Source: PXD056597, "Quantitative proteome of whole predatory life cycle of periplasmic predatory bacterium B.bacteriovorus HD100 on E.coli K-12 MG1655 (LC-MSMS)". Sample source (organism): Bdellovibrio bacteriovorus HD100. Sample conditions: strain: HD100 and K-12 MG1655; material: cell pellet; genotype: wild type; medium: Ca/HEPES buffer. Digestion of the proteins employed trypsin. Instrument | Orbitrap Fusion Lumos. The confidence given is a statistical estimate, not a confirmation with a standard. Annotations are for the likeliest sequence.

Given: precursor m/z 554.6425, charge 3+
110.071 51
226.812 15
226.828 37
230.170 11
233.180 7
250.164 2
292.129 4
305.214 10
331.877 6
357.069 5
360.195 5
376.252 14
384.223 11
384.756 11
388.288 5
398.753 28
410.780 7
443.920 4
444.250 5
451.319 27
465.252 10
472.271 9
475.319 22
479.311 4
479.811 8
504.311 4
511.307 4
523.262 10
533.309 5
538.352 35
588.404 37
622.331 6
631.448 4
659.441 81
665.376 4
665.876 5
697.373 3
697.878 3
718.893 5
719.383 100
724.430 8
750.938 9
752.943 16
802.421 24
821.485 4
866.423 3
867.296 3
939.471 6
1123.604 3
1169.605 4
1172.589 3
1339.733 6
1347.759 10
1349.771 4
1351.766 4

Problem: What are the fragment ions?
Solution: Imm-H at 110.071, internal-YQ at 292.129, intact tag at 305.214, y3 at 360.195, b1 at 376.252, b5^2+ at 398.753, b6^2+ at 472.271, b2 at 475.319, y4 at 523.262, p-64^3+ at 533.309, b3 at 588.404, y5 at 622.331, a4 at 631.448, b4 at 659.441, y6 at 719.383, y7-64 at 802.421, y7 at 866.423, y10-64 at 1123.604

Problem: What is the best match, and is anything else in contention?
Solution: [TMTpro]-AVLAHM[Oxidation]PVYQGR (0.99)

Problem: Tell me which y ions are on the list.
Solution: y3, y4, y5, y6 and y7.

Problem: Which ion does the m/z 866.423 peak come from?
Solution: The ion y7 accounts for m/z 866.423: the last 7 residues (MPVYQGR), charge 1+.

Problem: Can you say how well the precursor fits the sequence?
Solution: Error in ppm: +0.8 (calculated m/z 554.6421).

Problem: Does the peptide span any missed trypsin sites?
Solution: Count: 0.